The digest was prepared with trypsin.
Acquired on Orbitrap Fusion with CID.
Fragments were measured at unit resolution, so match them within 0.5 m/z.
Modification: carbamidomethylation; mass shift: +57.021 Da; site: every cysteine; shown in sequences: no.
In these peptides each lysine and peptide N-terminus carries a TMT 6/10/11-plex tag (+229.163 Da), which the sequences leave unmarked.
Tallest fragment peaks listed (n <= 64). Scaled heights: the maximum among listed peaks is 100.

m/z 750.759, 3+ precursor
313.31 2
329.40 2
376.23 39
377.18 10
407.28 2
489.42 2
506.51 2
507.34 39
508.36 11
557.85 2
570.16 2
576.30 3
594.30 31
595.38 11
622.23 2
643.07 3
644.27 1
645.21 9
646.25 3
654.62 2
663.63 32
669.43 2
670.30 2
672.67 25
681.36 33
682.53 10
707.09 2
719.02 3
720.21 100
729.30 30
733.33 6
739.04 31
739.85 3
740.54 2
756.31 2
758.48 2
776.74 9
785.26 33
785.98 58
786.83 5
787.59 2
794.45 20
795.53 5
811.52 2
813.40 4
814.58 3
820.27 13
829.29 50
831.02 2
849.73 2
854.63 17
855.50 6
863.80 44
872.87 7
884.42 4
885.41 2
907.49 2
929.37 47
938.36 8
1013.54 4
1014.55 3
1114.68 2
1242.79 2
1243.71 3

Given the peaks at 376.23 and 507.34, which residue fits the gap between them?
The two peaks differ by 131.11; this matches methionine (M), residue mass 131.04.

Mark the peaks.
376.23 y1; 507.34 y2; 594.30 y3; 681.36 y4; 794.45 y5; 907.49 y6; 813.40 b5; 884.42 b6; 1013.54 b7; 1114.68 b8; 1242.79 b9; 672.67 b10++; 729.30 b11++; 785.26 b12++; 829.29 b13++; 938.36 b15++; 576.30 y3-H2O; 739.04 y12-H2O++; 663.63 b10-H2O++; 776.74 b12-H2O++; 820.27 b13-H2O++; 377.18 y1 13C; 508.36 y2 13C; 595.38 y3 13C; 682.53 y4 13C; 885.41 b6 13C; 1014.55 b7 13C

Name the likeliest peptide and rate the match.
VWQLGAETQTLLSSMK
Match confidence: very strong, 99%

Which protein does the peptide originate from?
Cilia- and flagella-associated protein 52 (PAPYR_7297, A0ABQ8UDE3), residues 533 to 548.